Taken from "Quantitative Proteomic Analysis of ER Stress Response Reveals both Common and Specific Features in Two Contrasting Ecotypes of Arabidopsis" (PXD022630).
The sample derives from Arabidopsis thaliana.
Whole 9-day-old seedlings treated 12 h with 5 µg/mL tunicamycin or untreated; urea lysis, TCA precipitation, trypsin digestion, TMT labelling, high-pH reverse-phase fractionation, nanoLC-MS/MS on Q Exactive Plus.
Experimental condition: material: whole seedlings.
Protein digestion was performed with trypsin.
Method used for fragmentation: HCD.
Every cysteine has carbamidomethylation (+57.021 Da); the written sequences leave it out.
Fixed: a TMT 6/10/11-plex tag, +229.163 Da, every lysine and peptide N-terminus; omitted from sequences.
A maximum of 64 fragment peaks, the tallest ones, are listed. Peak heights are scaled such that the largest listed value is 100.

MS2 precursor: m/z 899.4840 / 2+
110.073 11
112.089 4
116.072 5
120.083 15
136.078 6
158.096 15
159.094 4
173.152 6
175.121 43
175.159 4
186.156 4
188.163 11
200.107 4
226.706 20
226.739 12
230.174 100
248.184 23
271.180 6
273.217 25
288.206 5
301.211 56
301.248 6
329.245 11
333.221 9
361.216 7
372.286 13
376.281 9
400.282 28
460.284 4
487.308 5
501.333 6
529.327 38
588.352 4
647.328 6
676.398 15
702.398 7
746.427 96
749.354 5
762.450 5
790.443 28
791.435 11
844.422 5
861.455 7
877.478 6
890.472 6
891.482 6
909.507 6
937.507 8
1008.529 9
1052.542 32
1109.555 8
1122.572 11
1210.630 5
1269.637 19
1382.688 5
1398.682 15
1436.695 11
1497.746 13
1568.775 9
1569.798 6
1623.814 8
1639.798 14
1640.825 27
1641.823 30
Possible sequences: {"AVEFNFN(+0.98)GTTAQLR": "confident, 99%"}
Elemental formula: C77[13C]4H125N20[15N]O25; Monoisotopic mass: 1796.9260 Da; Precursor mass error: +15.3 ppm; Explained intensity: 71%; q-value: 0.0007; Measured neutral mass: 1796.953 Da; Order not fixed by the main ion series: none
Fragment ions:
112.09 → immonium R-NH3
120.08 → immonium F
158.10 → y1-NH3
175.12 → y1
200.11 → internal AQ
230.17 → tag ion
271.18 → y2-NH3
273.22 → a1
288.21 → y2
301.21 → b1
372.29 → a2
400.28 → b2
487.31 → y4
501.33 → a3
529.33 → b3
588.35 → y5
676.40 → b4
746.43 → y7
762.45 → a5
790.44 → b5
791.44 → b5 isotope
844.42 → y8-NH3
861.46 → y8
890.47 → precursor-H2O++
909.51 → a6
937.51 → b6
1008.53 → y9
1052.54 → b7
1109.56 → b8
1122.57 → y10
1210.63 → b9
1269.64 → y11
1382.69 → b11
1398.68 → y12
1497.75 → y13
1623.81 → b13